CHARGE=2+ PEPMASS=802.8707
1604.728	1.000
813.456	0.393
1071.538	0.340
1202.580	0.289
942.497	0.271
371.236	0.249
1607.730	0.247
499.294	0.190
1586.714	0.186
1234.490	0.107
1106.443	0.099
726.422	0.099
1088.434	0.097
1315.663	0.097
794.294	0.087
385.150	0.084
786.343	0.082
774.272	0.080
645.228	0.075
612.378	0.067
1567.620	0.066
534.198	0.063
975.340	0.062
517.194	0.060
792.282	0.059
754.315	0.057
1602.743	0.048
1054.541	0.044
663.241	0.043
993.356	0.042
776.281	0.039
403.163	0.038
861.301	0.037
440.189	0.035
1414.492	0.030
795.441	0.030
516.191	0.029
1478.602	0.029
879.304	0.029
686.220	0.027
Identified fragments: 371.24 [y(3) +PVR]; 499.29 [y(4) +Q]; 612.38 [y(5) +I]; 726.42 [y(6) +N]; 813.46 [y(7) +S]; 942.50 [y(8) +E]; 1071.54 [y(9) +E]; 1202.58 [y(10) +M]; 1315.66 [y(11) +L]; 403.16 [b(3) +EC[Carbamidomethyl]L]; 534.20 [b(4) +M]; 663.24 [b(5) +E]; 792.28 [b(6) +E]; 879.30 [b(7) +S]; 993.36 [b(8) +N]; 1106.44 [b(9) +I]; 1234.49 [b(10) +Q]; 795.44 [y(7)-H2O]; 385.15 [b(3)-H2O]; 516.19 [b(4)-H2O]; 645.23 [b(5)-H2O]; 774.27 [b(6)-H2O]; 861.30 [b(7)-H2O]; 975.34 [b(8)-H2O]; 1088.43 [b(9)-H2O]; 1604.73 [precursor]
Candidate peptides:
#1 EC[Carbamidomethyl]LMEESNIQPVR	0.99
Mods: carbamidomethylation on C2
Theoretical neutral mass: 1603.7334 Da
Error: -4.1 ppm
Cleavages seen: 9 of 12
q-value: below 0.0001
Source protein: Serine/threonine-protein phosphatase (PDIGIT_LOCUS753, A0A9W4XPE8)

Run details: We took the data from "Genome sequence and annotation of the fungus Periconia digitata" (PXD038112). Sample source (organism): Periconia digitata. Mycelium ground in liquid nitrogen, sequential Tris/NaCl/urea/guanidine extraction, reduction, alkylation, trypsin digestion, C18 cleanup; nanoUHPLC timsTOF Pro PASEF DDA, Aurora C18 column, 57 min gradient. Conditions of this sample: strain: Y3 (CNCM I-4278); material: mycelium. The sample was digested using trypsin. Mass spectrometer used: timsTOF Pro.